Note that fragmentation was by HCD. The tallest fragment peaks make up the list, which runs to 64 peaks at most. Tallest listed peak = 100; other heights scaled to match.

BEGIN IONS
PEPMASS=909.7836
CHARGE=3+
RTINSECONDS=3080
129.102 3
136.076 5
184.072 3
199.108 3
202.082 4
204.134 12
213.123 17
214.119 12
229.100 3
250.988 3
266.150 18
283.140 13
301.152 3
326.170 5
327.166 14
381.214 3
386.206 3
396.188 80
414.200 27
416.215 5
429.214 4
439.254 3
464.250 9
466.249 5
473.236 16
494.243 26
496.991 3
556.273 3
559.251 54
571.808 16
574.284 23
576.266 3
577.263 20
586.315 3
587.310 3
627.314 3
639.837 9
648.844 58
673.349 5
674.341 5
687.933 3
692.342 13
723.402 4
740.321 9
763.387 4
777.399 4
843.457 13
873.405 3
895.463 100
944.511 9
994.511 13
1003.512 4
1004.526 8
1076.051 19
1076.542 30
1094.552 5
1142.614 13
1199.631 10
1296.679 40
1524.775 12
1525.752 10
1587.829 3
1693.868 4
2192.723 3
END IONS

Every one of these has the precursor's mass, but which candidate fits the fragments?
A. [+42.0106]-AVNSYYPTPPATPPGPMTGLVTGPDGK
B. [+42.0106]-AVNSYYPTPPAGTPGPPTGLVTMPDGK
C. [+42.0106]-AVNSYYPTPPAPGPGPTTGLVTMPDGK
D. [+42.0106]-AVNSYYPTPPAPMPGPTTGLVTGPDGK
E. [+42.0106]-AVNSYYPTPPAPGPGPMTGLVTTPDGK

D

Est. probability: 0.99
Annotated peaks:
y1-H2O 129.10
imm(Y) 136.08
int NS-H2O 184.07
int PT 199.11
int NS 202.08
y2 204.13
b2 213.12
int VN 214.12
int PM 229.10
int PPA 266.15
y3-H2O 301.15
b3 327.17
a4 386.21
b4-H2O 396.19
b4 414.20
y4 416.22
int PTPPA 464.25
y5 473.24
int PPAPM 494.24
y6-H2O 556.27
b5-H2O 559.25
y12²⁺ 571.81
y6 574.28
b5 577.26
y14-H2O²⁺ 639.84
y14²⁺ 648.84
y7 673.35
b6 740.32
y9 843.46
y19²⁺ 895.46
y10 944.51
y21²⁺ 994.51
y22²⁺ 1076.05
y12 1142.61
y13 1199.63
y14 1296.68
y16 1524.78